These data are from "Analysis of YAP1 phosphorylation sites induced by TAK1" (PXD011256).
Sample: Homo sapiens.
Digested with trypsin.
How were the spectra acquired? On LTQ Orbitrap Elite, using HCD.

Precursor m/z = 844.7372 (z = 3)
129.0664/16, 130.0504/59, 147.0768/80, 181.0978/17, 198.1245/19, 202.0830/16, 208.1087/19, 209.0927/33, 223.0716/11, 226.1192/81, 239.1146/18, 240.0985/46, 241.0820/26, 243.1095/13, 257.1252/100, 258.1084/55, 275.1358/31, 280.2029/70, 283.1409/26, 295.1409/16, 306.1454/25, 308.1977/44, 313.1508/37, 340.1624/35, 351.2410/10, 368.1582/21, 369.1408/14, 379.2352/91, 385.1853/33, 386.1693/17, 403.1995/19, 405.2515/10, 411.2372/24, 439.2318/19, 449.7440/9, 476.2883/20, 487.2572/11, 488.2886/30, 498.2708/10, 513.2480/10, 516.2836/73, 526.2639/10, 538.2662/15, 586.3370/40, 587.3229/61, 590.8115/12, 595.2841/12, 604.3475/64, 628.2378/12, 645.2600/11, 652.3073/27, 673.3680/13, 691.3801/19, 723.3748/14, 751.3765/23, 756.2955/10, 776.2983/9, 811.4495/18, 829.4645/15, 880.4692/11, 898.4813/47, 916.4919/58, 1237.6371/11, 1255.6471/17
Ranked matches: {"QPPPLAPQSPQGGVMGGSNSNQQQQ": "high"}
Chemical formula: C104H166N34O38S
Monoisotopic mass: 2531.1823 Da
Mass error: +2.9 ppm
Explained intensity: 73%
Order not fixed by the main ion series: Q1-P2, P3-A6, P7-Q8, P10-G13, V14-Q22
Peaks accounted for: 129.0664 = y1-H2O, 130.0504 = y1-NH3, 147.0768 = y1, 198.1245 = a2, 202.0830 = int. SN, 208.1087 = b2-H2O, 209.0927 = b2-NH3, 226.1192 = b2, 243.1095 = int. NQ, 257.1252 = y2-H2O, 258.1084 = y2-NH3, 275.1358 = y2, 283.1409 = int. PQG, 295.1409 = int. PQS-H2O, 306.1454 = b3-NH3, 308.1977 = int. PPL, 313.1508 = int. PQS, 340.1624 = int. PQGG, 379.2352 = int. PPLA, 385.1853 = y3-H2O, 386.1693 = y3-NH3, 403.1995 = y3, 405.2515 = int. PPPL, 439.2318 = int. PQGGV, 476.2883 = int. PPPLA, 516.2836 = b5-NH3, 538.2662 = int. PQSPQ, 586.3370 = b6-H2O, 587.3229 = b6-NH3, 595.2841 = int. PQSPQG, 604.3475 = b6, 811.4495 = b8-H2O, 829.4645 = b8, 898.4813 = b9-H2O, 916.4919 = b9, 1237.6371 = b13-H2O, 1255.6471 = b13